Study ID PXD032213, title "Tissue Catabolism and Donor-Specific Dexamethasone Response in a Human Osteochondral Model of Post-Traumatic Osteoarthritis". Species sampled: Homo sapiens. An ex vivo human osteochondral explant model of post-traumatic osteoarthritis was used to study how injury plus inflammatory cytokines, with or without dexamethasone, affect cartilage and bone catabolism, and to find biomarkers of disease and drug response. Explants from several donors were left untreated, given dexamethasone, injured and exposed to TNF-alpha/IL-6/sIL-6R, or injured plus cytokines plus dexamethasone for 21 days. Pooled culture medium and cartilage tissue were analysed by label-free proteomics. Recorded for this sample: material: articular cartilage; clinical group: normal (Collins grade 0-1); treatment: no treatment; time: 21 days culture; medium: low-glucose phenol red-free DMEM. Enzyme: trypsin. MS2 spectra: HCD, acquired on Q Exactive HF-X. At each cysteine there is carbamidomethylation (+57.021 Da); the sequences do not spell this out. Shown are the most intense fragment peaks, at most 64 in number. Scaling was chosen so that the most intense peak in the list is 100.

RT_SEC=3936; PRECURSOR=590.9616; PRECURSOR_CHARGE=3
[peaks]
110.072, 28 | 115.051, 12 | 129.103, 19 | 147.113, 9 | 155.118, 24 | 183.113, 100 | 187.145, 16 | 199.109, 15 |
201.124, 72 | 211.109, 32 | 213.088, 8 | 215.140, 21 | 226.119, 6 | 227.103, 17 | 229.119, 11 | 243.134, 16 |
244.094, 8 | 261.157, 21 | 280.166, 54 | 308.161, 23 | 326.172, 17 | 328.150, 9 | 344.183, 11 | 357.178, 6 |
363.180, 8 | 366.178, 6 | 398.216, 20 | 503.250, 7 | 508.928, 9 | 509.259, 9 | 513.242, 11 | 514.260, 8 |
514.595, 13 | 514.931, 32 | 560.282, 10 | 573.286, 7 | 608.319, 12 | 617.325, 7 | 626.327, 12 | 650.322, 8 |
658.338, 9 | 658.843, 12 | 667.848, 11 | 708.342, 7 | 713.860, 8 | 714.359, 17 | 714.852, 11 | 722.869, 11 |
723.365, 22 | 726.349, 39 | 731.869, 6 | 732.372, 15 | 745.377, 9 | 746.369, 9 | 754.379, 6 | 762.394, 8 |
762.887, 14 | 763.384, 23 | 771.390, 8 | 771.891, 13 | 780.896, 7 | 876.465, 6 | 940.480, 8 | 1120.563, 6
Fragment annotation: 201.124 a2 | 211.109 b2-H2O | 110.072 imm(H) | 763.384 y6 | 308.161 b3-H2O | 723.365 y12(2+) | 261.157 y2 | 215.140 int TL | 398.216 y3 | 129.103 y1-H2O | 227.103 int PE | 714.359 y12-H2O(2+) | 326.172 b3 | 187.145 int TL-CO | 243.134 int EL | 199.109 int PE-CO | 762.887 y13-H2O(2+) | 771.891 y13(2+) | 658.843 y11(2+) | 608.319 y10(2+) | 626.327 y5 | 513.242 y4 | 229.119 b2 | 714.852 y12-NH3(2+) | 344.183 int ETL | 745.377 y6-H2O | 147.113 y1 | 328.150 int PET | 746.369 y6-NH3 | 650.322 y11-NH3(2+) | 573.286 b10(2+) | 503.250 y8(2+) | 876.465 y7 | 366.178 int HLD
Best candidate: DLPETLN[Ammonia-loss]ELHLDHNK
Confidence: 0.55
Next best: none close
Precursor neutral mass: 1769.863 Da